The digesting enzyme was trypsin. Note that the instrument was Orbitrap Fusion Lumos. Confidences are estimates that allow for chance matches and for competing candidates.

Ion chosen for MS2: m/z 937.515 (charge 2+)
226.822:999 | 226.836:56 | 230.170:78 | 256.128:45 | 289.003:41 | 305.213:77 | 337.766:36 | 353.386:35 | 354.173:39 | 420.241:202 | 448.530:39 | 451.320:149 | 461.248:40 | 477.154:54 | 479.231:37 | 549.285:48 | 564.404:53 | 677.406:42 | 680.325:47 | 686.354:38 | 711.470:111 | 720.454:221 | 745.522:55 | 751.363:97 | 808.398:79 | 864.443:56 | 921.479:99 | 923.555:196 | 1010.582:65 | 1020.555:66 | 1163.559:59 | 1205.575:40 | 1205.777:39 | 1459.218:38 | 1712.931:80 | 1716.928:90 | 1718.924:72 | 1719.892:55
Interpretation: [TMTpro]-N[Deamidated]EMALSPDFIK[TMTpro] 99%
Mods: a TMTpro tag on the N-terminus, deamidation on N1 and a TMTpro tag on K11
Elemental formula: C72[13C]14H138N14[15N]4O25S
Share of listed intensity explained: 32%
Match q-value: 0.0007
Order taken from the database: P7-D8
Peaks accounted for: 420.241 is b1 | 923.555 is y5 | 451.320 is y1 | 711.470 is y3 | 751.363 is b4 | 305.213 is intact tag | 1010.582 is y6 | 1163.559 is b8 | 864.443 is b5 | 564.404 is y2 | 549.285 is b2 | 680.325 is b3